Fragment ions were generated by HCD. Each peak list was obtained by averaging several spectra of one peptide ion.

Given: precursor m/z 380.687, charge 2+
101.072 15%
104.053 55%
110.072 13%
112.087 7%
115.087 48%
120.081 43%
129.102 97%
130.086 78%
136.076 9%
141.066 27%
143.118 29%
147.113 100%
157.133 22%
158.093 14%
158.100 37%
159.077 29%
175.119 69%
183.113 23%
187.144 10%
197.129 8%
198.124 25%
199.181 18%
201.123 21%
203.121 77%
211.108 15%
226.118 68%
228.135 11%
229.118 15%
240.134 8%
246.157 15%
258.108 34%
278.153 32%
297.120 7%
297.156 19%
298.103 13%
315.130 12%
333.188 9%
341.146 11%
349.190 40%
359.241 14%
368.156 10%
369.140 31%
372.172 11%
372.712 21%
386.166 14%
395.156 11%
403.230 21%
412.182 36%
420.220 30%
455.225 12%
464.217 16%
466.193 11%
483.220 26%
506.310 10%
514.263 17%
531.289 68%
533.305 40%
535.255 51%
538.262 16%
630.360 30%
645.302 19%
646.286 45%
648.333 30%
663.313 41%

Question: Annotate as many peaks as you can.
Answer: 147.113: y_1 | 278.153: y_2 | 349.190: y_3 | 464.217: y_4 | 535.255: y_5 | 663.313: y_6 | 226.118: b_2 | 297.156: b_3 | 412.182: b_4 | 483.220: b_5 | 129.102: y_1-H2O | 130.086: y_1-NH3 | 645.302: y_6-H2O | 646.286: y_6-NH3 | 395.156: b_4-NH3 | 466.193: b_5-NH3 | 198.124: a_2 | 455.225: a_5 | 372.172: precursor-NH3²⁺ | 258.108: int ADA | 315.130: int QAD | 386.166: int QADA | 101.072: imm Q | 104.053: imm M

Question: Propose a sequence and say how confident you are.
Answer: PQADAMK
Match probability: 99%

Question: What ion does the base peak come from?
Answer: The peak at m/z 147.113 comes from y_1, that is, the last residue (K), charge 1+.

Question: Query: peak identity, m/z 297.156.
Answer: Peak at m/z 297.156, assigned b_3: the first 3 residues (PQA), charge 1+.